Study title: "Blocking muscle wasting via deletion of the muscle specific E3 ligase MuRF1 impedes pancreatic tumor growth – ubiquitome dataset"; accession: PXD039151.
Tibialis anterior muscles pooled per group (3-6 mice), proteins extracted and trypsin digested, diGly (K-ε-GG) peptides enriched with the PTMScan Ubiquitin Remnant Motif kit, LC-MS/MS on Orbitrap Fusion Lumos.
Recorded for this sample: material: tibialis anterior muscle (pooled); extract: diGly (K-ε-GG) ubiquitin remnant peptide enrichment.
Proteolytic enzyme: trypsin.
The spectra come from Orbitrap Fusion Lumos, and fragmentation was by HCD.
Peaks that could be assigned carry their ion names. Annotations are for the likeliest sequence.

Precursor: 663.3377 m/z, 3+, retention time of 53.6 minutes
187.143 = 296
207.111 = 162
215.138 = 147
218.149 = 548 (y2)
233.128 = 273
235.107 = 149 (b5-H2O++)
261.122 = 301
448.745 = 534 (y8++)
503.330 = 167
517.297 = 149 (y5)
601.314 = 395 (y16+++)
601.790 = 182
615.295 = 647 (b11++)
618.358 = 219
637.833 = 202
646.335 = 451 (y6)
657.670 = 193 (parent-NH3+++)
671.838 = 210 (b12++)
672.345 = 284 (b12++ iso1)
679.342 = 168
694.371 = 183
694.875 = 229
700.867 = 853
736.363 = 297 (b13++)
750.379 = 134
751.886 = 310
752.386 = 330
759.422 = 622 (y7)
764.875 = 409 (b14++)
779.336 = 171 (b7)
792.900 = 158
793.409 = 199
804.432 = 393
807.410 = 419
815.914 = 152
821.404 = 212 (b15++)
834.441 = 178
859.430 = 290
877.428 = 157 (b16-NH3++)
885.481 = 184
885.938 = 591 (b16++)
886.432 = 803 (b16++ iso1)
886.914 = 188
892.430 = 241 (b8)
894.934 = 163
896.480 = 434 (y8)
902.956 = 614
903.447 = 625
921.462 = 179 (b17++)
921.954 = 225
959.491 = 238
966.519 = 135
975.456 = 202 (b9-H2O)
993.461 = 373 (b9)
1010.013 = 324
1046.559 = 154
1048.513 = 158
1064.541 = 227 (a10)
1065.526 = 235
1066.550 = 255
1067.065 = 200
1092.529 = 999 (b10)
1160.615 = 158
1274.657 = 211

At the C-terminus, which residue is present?
K, lysine.

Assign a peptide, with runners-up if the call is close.
* ADSGRYELTVHLEGLEAK | high, 99%